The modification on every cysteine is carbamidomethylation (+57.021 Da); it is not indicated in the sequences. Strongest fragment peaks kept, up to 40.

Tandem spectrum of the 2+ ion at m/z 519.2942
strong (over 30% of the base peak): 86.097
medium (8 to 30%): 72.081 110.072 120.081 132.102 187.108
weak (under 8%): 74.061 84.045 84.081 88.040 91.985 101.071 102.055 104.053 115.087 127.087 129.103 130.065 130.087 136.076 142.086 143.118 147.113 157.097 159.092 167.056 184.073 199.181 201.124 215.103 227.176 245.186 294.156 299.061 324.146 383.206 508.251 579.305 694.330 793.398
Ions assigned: immonium V = 72.08 | immonium L/I = 86.10 | a_1 = 88.04 | immonium H = 110.07 | int. VG-CO = 129.10 | y_1 = 132.10 | int. VG = 157.10 | immonium W = 159.09 | a_2 = 187.11 | b_2 = 215.10 | y_2-H2O = 227.18 | y_2 = 245.19 | int. GVH = 294.16 | int. HW = 324.15 | b_5 = 508.25 | b_6 = 694.33 | b_7 = 793.40
Peptide matches:
  DVGVHWVIL | almost certain
Elemental formula: C50H76N12O12; Calculated monoisotopic mass: 1036.5706 Da; Error: +3.2 ppm; Share of listed intensity explained: 75%; Termini: one end was not made by the enzyme

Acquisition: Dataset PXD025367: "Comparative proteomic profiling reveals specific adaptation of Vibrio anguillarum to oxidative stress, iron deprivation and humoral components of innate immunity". Sample conditions: organism: Vibrio anguillarum. Digestion of the proteins employed trypsin. Acquired on Q Exactive with HCD.